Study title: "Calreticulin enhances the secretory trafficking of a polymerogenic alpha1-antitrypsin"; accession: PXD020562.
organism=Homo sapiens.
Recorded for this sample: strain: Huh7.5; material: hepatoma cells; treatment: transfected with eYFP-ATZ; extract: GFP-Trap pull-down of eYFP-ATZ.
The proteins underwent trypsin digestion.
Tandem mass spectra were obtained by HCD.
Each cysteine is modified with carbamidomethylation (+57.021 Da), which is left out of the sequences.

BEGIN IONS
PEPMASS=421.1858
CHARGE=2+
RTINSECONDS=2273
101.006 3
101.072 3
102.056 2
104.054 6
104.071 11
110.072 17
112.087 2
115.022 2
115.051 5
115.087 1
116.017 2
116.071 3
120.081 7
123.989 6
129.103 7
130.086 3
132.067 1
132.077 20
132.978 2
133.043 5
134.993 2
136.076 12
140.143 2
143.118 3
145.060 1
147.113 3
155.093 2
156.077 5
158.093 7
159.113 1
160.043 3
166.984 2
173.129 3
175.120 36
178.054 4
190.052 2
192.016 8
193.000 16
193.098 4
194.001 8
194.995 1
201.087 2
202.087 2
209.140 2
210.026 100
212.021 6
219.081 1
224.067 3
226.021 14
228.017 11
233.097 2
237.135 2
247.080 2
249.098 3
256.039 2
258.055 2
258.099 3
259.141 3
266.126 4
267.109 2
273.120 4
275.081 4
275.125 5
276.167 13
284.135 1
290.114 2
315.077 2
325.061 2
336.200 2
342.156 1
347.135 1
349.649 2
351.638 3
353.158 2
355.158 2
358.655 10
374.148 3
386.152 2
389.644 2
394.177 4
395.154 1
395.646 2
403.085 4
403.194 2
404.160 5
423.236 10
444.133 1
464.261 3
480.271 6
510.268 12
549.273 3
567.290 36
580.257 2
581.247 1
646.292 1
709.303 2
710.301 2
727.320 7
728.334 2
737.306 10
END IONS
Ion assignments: y1 +R = 175.120, y2 +T = 276.167, y3 +F = 423.236, y4 +S = 510.268, y5 +G = 567.290, y6 +C = 727.320, b2 +NC = 275.081, y1-NH3 = 158.093, y2-NH3 = 259.141, y6-NH3 = 710.301, y6-H2O^2 = 355.158, b2-NH3 = 258.055, b3-NH3 = 315.077, imm R-NH3 = 112.087, imm F = 120.081, imm C(cam) = 133.043
Rank 1: NCGSFTR
Probability: 0.99
Molecular formula: C33H52N12O12S; Calculated mass: 840.3548 Da; Precursor mass error: +2.6 ppm; Bond coverage: 6 of 6; Organism: Homo sapiens; Stretches of unproven order: none